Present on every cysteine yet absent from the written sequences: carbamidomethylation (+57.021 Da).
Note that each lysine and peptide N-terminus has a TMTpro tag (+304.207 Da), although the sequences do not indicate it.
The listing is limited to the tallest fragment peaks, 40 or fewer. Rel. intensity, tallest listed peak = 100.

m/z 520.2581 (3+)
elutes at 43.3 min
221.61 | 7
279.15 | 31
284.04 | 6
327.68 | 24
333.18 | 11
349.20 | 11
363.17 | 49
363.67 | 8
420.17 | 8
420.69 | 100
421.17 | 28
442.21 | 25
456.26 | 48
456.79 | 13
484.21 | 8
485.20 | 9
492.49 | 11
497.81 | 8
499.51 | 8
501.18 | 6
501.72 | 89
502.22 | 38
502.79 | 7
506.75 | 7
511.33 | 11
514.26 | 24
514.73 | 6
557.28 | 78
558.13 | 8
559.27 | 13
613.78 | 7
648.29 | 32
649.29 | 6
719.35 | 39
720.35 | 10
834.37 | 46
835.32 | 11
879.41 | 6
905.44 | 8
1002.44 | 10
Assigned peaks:
- y3 +TGR, 333.18
- y5 +EW, 648.29
- y6 +A, 719.35
- y7 +D, 834.37
- y8 +A, 905.44
- y9 +P, 1002.44
- y9^2, 501.72
- y10^2 +D, 559.27
- b1 +H, 442.21
- b1^2, 221.61
- b2 +D, 557.28
- b2^2, 279.15
- b3^2 +P, 327.68
- b4^2 +A, 363.17
- b5^2 +D, 420.69
- b6^2 +A, 456.26
- b8^2 +EW, 613.78
- y4-H2O, 501.18
- precursor-H2O^3, 514.26
- b2 M+1, 558.13
- y5 M+1, 649.29
- y6 M+1, 720.35
- y7 M+1, 835.32
Sequence: HDPADAEWTGR, probability 0.99
Theoretical neutral mass: 1557.7497 Da
Error: +1.8 ppm
Matched intensity: 78%
Backbone bonds with an ion: 7 of 10
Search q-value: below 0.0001
Neutral mass: 1557.752 Da
Residues the ladder does not order: E7-W8, T9-R11

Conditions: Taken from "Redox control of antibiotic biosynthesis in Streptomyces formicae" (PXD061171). The sample was prepared from Streptomyces formicae. Sample details: material: whole-cell biomass; medium: SFM agar; time: 5 days growth. Protease for the digest: trypsin. Instrument = Orbitrap Eclipse; fragmentation = CID. MS2 resolution: low (0.5 m/z tolerance).